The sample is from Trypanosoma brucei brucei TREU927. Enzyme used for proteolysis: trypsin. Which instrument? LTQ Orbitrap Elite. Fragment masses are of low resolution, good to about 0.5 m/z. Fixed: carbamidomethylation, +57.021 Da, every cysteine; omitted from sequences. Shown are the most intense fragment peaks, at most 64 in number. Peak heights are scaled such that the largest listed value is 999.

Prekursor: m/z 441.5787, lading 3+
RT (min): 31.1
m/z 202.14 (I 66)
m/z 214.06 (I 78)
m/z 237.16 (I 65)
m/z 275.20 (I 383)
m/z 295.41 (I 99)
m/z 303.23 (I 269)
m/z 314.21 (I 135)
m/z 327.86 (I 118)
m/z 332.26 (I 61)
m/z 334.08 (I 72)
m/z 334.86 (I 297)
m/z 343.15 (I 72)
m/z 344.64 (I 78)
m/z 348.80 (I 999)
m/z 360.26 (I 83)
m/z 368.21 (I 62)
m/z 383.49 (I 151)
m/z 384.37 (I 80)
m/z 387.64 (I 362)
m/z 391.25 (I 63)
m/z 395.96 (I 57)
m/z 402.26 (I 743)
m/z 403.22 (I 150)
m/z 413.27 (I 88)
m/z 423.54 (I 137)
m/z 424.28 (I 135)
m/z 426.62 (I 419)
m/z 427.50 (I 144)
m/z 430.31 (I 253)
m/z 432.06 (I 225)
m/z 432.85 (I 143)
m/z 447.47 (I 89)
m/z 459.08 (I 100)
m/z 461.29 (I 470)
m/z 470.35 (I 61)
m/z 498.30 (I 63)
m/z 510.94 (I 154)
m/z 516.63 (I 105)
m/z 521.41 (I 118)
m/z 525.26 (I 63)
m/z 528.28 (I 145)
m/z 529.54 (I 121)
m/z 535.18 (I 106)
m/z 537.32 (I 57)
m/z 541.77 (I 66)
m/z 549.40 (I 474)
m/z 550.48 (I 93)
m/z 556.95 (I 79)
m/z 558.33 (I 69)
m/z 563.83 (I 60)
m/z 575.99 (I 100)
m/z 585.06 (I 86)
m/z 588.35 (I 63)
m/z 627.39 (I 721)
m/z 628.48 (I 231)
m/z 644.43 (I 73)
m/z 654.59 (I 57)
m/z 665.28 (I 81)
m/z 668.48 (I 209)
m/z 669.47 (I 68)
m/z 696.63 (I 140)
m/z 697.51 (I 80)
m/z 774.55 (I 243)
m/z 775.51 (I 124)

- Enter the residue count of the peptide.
  It has 10 residues.

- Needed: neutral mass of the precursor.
  1321.714 Da, from (m/z − 1.00728) × 3.

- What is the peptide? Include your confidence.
  RIEEVFFVQR (firm, 99%)

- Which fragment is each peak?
  y2 303.23
y3 402.26
y4 549.40
y4++ 275.20
y5++ 348.80
b4 528.28
b5 627.39
b5++ 314.21
b6 774.55
b6++ 387.64
b7++ 461.29
b8++ 510.94
y3 isotope 403.22
y4 isotope 550.48
b5 isotope 628.48
b6 isotope 775.51

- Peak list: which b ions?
  b4, b5, b6, b7 and b8.

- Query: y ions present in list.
  y2, y3, y4 and y5.